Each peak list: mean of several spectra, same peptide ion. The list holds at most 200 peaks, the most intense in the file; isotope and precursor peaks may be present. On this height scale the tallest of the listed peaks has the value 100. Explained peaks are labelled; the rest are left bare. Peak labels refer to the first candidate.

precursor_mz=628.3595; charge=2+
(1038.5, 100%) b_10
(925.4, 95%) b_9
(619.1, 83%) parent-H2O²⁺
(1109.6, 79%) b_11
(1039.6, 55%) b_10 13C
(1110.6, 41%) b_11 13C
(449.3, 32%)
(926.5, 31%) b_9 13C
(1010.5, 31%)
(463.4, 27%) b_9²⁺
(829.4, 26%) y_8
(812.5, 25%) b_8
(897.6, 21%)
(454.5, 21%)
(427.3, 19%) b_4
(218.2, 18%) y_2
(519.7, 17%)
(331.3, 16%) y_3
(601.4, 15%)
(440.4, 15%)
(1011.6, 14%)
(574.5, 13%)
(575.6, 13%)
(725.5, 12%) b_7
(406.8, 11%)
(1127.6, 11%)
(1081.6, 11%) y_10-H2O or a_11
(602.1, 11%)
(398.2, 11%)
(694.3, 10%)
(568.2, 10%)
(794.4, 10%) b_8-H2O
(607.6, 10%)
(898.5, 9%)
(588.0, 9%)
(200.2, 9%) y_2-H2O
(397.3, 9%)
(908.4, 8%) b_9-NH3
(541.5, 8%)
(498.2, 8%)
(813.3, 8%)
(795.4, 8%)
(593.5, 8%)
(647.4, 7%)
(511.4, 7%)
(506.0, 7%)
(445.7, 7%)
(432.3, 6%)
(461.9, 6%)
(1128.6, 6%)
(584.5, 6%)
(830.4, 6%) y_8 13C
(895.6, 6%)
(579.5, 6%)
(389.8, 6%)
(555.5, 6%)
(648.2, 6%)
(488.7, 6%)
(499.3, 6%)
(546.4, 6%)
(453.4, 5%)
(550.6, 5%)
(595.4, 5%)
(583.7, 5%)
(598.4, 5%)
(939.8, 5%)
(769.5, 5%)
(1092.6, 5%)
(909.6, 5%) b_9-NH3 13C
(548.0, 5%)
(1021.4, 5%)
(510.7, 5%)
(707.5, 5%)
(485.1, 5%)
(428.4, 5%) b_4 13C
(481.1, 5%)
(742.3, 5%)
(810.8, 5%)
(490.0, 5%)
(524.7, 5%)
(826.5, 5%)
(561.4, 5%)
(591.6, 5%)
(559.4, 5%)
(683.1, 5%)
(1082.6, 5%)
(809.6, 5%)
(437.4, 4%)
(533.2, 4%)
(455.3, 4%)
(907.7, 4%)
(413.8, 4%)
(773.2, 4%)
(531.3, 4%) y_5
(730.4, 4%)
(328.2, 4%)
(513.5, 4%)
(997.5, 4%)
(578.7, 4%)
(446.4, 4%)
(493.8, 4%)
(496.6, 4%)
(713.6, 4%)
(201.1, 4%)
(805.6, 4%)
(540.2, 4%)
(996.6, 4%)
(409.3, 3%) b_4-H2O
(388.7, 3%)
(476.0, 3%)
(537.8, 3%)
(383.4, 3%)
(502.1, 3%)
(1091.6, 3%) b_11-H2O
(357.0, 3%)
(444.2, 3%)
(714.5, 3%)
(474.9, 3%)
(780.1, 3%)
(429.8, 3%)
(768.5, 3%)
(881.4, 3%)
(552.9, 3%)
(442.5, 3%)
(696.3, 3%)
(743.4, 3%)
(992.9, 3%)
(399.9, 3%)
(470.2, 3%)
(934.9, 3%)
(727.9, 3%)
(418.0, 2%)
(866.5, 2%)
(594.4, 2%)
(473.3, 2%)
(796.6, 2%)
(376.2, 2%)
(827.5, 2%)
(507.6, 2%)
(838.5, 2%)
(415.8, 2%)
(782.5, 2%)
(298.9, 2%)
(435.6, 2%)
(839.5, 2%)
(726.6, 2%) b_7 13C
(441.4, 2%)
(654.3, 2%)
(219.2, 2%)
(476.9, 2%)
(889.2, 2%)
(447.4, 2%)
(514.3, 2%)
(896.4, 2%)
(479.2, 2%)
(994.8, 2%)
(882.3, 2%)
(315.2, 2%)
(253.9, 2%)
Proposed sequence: VGNRPSNSIIAK [0.99]
PTMs: none
Elemental formula: C53H94N18O17
Theoretical neutral mass: 1254.7044 Da
Share of listed intensity explained: 48%
Source protein: Glucose-6-phosphate isomerase (pgi1, P78917)
Position in protein: 466-477
Stretches of unproven order: V1-R4, P5-N7

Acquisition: The origin of the sample is Schizosaccharomyces pombe. How were the ions fragmented? By CID. Fragments were measured at unit resolution, so match them within 0.5 m/z.